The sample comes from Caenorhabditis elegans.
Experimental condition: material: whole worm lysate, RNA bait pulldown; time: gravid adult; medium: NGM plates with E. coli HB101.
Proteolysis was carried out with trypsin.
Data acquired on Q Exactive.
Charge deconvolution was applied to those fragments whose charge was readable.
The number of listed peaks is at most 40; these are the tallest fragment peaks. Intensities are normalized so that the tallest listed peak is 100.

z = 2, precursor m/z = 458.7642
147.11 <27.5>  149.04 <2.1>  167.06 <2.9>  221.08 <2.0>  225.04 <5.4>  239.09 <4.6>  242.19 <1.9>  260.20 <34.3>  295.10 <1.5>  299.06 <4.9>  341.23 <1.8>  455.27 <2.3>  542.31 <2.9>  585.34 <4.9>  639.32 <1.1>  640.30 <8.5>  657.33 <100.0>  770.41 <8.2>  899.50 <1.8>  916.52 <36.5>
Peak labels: 147.11 is y1, 260.20 is y2, 341.23 is b3, 455.27 is b4, 542.31 is b5, 657.33 is b6, 770.41 is b7, 242.19 is y2-H2O, 639.32 is b6-H2O, 640.30 is b6-NH3, 916.52 is precursor
ID: RLANSDIK (prob. 99%)
Formula: C38H69N13O13
Monoisotopic mass: 915.5138 Da
Error: +0.1 ppm
Matched intensity: 88%
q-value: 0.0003
Protein: Serine/threonine-protein phosphatase Pgam5, mitochondrial (pgam-5, Q09422)
Location: 128-135
Protein's organism: Caenorhabditis elegans